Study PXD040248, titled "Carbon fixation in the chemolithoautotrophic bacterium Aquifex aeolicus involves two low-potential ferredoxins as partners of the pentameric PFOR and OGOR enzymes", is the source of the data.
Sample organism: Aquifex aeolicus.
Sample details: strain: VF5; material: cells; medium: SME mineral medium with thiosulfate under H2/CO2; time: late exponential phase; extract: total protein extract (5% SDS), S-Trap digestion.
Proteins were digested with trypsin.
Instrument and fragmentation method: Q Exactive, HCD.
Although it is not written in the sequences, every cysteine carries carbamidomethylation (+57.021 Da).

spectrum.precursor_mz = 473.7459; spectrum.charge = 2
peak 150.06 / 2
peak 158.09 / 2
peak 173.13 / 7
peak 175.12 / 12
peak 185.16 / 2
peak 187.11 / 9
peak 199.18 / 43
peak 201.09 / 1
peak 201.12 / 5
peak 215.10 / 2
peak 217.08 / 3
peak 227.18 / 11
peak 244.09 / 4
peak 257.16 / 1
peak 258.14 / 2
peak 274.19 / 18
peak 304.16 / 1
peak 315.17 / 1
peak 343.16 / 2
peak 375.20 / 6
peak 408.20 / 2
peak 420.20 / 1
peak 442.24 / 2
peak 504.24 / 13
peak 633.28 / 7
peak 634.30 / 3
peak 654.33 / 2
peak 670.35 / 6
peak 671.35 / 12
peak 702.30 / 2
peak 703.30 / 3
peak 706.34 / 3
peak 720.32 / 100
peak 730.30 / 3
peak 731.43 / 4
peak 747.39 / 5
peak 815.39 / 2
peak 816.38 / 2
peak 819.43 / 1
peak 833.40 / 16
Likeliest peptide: LLSEEAER
Match confidence: 99%
Runners-up: none
PTMs: none
Elemental formula: C39H67N11O16
Monoisotopic mass: 945.4767 Da
Precursor mass error: +0.6 ppm
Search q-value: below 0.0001
Neutral mass: 945.477 Da
Residues whose order the peaks leave open: none
Ion assignments: 158.09: y1-NH3+; 173.13: int. LS-CO; 175.12: y1+; 199.18: a2+; 201.09: int. EA; 201.12: int. LS; 217.08: int. SE; 227.18: b2+; 304.16: y2+; 375.20: y3+; 408.20: y7-H2O++; 504.24: y4+; 633.28: y5+; 702.30: y6-H2O+; 703.30: y6-NH3+; 720.32: y6+; 815.39: y7-H2O+; 833.40: y7+